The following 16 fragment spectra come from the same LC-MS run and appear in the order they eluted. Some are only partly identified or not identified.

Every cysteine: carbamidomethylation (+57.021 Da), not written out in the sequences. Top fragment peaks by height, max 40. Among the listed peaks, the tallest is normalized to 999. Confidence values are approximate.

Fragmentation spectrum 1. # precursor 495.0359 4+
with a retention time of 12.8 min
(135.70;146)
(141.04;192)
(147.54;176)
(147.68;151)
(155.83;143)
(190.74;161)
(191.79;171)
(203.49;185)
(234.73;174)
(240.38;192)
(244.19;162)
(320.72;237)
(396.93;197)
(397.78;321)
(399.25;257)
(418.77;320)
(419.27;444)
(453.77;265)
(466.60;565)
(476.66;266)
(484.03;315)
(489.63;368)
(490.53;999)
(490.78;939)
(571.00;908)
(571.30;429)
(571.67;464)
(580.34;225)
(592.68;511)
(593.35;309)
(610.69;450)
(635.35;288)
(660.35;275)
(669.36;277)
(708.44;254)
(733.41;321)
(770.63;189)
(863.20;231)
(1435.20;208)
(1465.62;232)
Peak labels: 320.72 is b5^2; 399.25 is b3; 418.77 is y7^2; 466.60 is b11^3; 490.53 is p-18^4; 490.78 is p-17^4; 571.00 is b14^3; 571.30 is b9^2; 580.34 is y5; 635.35 is b10^2; 660.35 is y11-18^2; 669.36 is y11^2; 708.44 is y6; 733.41 is y12^2
Sequence: RNKIKEENEKKKGKTF
How sure: fairly high, 90%
Explained intensity: 49%; Cleavages seen: 7 of 15

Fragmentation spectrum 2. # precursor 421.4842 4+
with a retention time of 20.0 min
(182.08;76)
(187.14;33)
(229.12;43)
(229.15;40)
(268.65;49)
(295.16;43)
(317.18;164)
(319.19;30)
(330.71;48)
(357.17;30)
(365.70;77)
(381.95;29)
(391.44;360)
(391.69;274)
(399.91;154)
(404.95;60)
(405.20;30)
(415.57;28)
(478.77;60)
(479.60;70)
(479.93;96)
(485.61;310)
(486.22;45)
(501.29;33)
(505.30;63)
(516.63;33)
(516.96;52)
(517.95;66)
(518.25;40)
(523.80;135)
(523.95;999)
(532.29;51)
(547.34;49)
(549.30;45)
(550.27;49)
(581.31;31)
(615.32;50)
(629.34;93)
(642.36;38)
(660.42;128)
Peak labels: 229.12 is b2; 399.91 is y10^3; 478.77 is y8^2; 485.61 is y12^3; 486.22 is b4; 523.95 is y13^3
Sequence: IDQEIKTGEQPRIR
How sure: fairly high, 85%
Explained intensity: 39%; Cleavages seen: 4 of 13

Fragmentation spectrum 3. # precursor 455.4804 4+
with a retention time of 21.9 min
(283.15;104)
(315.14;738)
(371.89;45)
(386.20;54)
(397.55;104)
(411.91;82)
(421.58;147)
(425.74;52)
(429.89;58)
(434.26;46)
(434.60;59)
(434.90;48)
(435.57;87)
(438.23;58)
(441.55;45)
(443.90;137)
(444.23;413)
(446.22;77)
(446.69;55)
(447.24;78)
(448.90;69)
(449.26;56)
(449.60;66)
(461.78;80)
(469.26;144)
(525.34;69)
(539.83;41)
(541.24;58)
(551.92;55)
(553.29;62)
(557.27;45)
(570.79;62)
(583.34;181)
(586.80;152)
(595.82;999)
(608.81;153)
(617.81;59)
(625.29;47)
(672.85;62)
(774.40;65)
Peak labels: nothing assigned
Sequence: unknown

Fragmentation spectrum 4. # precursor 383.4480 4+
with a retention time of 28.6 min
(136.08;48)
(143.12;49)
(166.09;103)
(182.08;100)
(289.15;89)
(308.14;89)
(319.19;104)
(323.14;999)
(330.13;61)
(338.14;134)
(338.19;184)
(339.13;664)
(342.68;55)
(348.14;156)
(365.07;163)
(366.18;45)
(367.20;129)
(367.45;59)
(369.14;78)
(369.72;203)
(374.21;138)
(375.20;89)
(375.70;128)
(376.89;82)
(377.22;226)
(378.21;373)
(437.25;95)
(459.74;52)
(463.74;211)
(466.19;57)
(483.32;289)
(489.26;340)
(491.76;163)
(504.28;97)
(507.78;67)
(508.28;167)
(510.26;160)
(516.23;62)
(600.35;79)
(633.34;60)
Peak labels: 166.09 is y1; 342.68 is y6^2; 367.45 is p-64^4; 459.74 is b8^2; 463.74 is y8^2
Sequence: SM[Oxidation]KEILEAHRGPF
How sure: low, 45%

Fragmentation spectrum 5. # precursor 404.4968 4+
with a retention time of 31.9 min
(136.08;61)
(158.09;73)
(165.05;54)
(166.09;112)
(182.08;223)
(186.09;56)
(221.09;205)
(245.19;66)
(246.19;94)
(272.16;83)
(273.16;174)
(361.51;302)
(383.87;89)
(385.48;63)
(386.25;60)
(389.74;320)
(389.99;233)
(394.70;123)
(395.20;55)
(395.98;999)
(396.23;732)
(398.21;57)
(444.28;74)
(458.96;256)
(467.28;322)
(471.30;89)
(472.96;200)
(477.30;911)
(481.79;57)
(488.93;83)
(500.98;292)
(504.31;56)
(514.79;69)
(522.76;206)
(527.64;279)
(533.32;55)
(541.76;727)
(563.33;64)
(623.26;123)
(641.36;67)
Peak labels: 136.08 is immonium Y; 158.09 is a2; 182.08 is y1; 186.09 is b2; 444.28 is y12^3; 477.30 is y13^3; 481.79 is y9^2; 500.98 is y14^3
Sequence: NAVRIVKTPGGKLVY
How sure: medium, 80%

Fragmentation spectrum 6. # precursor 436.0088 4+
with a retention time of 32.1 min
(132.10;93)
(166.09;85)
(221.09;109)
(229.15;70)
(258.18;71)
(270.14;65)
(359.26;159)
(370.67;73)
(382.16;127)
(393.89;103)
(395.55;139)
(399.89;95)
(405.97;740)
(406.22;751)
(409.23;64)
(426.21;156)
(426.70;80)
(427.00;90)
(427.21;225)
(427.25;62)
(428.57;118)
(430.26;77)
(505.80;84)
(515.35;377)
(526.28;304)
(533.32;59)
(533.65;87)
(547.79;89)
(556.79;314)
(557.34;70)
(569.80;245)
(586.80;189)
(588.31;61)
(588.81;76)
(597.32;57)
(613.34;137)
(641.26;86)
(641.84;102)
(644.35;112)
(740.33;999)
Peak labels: 132.10 is y1; 258.18 is y5^2; 359.26 is y3; 409.23 is b13^3; 515.35 is y5; 533.32 is y16^3; 533.65 is y16^3 13C; 547.79 is b12-18^2; 556.79 is b12^2; 557.34 is y11^2; 613.34 is b13^2; 641.84 is b14^2
Sequence: AAKVEAGSARNGLGVVKL picked at isotope +1
How sure: fairly high, 90%
Explained intensity: 23%; Cleavages seen: 7 of 17

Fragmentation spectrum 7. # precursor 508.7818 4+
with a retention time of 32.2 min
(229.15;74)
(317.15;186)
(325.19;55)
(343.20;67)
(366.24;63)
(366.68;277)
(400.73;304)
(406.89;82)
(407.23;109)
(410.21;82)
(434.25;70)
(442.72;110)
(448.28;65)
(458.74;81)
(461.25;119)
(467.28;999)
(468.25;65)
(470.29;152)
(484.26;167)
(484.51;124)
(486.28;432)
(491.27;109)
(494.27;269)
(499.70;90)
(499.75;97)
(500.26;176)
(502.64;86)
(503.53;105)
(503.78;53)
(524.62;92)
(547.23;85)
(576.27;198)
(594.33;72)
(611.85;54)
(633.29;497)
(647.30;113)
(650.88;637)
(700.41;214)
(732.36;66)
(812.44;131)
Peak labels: 317.15 is y6^2; 366.68 is y7^2; 434.25 is b13^3; 461.25 is y4; 467.28 is b14^3; 486.28 is b15^3; 524.62 is b16^3; 576.27 is y5; 594.33 is b12^2; 633.29 is y6; 650.88 is b13^2; 700.41 is b14^2; 732.36 is y7
Sequence: AAKVSISKEATTIVGDGRTQ
How sure: fairly high, 90%
Explained intensity: 57%; Cleavages seen: 5 of 19

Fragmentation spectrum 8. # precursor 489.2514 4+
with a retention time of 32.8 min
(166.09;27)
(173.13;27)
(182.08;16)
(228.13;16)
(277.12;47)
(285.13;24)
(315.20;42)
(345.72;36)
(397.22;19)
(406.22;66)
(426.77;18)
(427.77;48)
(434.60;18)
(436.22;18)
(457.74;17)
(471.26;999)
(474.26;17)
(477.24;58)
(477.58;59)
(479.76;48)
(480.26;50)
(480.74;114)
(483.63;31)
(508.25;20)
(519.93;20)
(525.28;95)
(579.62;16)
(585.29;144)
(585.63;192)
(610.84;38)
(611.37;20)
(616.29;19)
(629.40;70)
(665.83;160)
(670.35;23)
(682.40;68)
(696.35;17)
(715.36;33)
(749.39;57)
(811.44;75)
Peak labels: 173.13 is a2; 397.22 is y3; 477.24 is b14^3; 477.58 is b14^3 13C; 508.25 is y4-17; 519.93 is b15^3; 525.28 is y4; 585.29 is y16^3; 585.63 is y16^3 13C; 616.29 is b12^2; 665.83 is b13^2; 715.36 is b14^2
Sequence: SLGDGSKEKEAEVVQQLH
How sure: fairly high, 90%
Explained intensity: 29%; Cleavages seen: 5 of 17

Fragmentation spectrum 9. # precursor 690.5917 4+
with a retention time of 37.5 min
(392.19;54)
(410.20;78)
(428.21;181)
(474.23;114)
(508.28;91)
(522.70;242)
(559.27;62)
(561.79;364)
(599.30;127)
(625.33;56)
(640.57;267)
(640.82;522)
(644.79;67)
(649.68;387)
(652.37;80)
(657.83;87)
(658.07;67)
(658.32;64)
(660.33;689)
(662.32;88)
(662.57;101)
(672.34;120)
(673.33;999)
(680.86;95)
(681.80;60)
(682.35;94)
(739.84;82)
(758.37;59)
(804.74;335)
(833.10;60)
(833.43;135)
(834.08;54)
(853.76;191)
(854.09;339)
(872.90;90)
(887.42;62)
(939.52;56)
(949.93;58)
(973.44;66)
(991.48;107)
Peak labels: 508.28 is y8^2; 640.57 is y21^4; 640.82 is y21^4 13C; 758.37 is y12^2; 804.74 is y20^3; 853.76 is y21^3; 854.09 is y21^3 13C; 872.90 is b15^2; 887.42 is y14^2; 973.44 is y16^2
Sequence: AEFPKLKGDEEQEQDNVERKQEL
How sure: fairly high, 90%
Explained intensity: 29%; Cleavages seen: 6 of 22

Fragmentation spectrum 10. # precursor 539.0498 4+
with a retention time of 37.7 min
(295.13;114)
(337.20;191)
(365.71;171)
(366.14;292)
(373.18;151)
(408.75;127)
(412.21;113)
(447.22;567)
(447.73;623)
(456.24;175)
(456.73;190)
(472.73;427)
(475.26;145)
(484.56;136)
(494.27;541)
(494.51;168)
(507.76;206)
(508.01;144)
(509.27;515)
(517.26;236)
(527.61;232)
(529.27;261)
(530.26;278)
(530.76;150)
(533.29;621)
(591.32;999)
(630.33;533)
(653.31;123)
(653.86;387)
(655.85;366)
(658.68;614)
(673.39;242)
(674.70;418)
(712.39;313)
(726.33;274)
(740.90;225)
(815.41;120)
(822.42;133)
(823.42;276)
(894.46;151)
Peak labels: 337.20 is y6^2; 365.71 is y7^2; 475.26 is b15^3; 494.27 is b16^3; 655.85 is b14^2; 673.39 is y6; 674.70 is b21^3; 712.39 is b15^2; 740.90 is b16^2
Sequence: AKNPGSGPRFVAGAIGPTNKTL
How sure: low, 60%

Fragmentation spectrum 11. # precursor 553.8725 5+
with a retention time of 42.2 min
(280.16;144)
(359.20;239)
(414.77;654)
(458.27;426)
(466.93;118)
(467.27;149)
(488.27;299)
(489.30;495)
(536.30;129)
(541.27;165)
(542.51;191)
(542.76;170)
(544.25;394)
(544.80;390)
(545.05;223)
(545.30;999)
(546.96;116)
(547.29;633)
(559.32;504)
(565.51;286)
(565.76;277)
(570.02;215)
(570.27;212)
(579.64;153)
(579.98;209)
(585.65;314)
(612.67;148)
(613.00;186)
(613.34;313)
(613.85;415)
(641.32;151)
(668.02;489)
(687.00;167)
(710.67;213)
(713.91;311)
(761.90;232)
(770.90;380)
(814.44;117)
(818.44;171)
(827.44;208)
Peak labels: nothing assigned
Sequence: no confident match

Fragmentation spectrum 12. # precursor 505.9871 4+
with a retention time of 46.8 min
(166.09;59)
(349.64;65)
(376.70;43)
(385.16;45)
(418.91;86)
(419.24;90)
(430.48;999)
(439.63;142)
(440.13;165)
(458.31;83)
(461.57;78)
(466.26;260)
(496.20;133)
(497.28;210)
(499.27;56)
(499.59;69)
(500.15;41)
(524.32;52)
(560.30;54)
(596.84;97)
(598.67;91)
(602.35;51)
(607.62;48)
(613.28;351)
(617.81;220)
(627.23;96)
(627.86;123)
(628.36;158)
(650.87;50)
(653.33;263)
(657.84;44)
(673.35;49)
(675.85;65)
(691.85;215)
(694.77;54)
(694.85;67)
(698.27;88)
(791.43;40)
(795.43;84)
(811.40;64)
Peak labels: 166.09 is y1; 349.64 is b6-18^2; 385.16 is b7-18^2; 560.30 is y10^2; 617.81 is y11^2; 627.23 is b5-18; 653.33 is y12^2; 698.27 is b6-18
Sequence: EDERDAADAVRGRDGIEF
How sure: low, 60%

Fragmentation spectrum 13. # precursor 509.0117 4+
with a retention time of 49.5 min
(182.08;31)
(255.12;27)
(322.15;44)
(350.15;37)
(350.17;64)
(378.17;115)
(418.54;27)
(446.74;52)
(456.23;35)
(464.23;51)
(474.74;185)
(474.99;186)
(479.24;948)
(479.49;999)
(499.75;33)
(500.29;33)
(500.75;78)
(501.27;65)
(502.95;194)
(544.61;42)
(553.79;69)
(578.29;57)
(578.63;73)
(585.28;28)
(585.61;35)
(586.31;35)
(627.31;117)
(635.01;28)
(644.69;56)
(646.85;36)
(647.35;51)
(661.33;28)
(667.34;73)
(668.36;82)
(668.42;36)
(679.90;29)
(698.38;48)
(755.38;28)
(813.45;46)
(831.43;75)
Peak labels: 418.54 is y11^3; 446.74 is y8^2; 456.23 is y12^3; 464.23 is b7^2; 553.79 is y10^2; 627.31 is y11^2; 667.34 is b5
Sequence: KYFEVIM[Oxidation]VDPAHNAIRN
How sure: low, 60%

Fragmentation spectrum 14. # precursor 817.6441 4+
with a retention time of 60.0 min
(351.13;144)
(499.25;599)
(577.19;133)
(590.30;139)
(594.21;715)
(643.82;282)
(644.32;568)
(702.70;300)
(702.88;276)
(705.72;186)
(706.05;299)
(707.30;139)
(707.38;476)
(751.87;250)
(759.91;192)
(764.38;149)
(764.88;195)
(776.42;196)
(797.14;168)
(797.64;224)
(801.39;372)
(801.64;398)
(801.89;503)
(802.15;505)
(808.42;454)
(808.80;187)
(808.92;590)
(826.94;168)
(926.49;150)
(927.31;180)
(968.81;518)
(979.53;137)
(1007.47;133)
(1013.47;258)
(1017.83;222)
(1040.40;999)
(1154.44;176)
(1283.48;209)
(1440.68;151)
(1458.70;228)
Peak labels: 702.88 is y13^2; 776.42 is y14^2; 801.39 is p-64^4; 801.64 is p-64^4 13C; 801.89 is p-64^4 13C2; 802.15 is p-64^4 13C3; 826.94 is y15^2; 926.49 is y17^2; 968.81 is y26^3; 1013.47 is b27^3; 1017.83 is y27^3
Sequence: TNM[Oxidation]PADHFQEVEAQTFPGREHSEGVKVPL picked at isotope +1
How sure: fairly high, 90%
Explained intensity: 29%; Cleavages seen: 7 of 28

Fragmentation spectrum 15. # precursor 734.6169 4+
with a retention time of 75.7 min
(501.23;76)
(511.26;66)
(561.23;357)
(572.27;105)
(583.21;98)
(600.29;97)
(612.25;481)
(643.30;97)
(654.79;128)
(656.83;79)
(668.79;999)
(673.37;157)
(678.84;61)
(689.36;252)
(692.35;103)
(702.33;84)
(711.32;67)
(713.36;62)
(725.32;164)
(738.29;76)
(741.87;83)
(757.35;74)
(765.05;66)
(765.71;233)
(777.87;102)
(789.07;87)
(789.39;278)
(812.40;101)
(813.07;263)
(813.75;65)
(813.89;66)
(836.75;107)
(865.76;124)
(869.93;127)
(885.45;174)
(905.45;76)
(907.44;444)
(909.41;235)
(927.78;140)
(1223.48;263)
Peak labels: 501.23 is b6; 572.27 is b7; 643.30 is b8; 812.40 is y17^2
Sequence: GVDASAAAPVAM[Oxidation]AAIAAPGAAAAPAVEEKTTF + a sodium ion in place of a proton (+21.982 Da) (site open)
How sure: low, 40%

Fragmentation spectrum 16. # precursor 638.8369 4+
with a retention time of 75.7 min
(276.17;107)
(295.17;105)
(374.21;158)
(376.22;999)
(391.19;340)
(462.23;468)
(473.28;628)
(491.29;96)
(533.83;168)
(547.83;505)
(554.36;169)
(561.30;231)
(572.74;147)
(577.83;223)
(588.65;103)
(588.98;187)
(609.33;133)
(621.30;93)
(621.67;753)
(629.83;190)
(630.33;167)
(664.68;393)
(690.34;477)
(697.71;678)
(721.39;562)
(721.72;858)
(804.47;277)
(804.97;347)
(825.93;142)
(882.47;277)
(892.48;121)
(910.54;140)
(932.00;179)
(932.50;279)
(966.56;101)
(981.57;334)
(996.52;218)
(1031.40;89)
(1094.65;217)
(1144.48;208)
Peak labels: 276.17 is y2; 391.19 is y3; 462.23 is y4; 561.30 is y5; 588.65 is b16^3; 588.98 is b16^3 13C; 621.67 is b17^3; 664.68 is b18^3; 690.34 is y6; 697.71 is b19^3; 721.39 is b20^3; 721.72 is b20^3 13C; 825.93 is b15^2; 882.47 is b16^2; 932.00 is b17^2; 932.50 is b17^2 13C; 996.52 is b18^2
Sequence: KEQAGLPAEQRDIVDLVEVADTR
How sure: fairly high, 90%
Explained intensity: 53%; Cleavages seen: 7 of 22

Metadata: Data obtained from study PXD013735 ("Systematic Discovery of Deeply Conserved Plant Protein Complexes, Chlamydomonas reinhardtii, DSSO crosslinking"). The sample was taken from Chlamydomonas reinhardtii. The protease used was chymotrypsin. Acquired on Orbitrap Fusion Lumos with CID.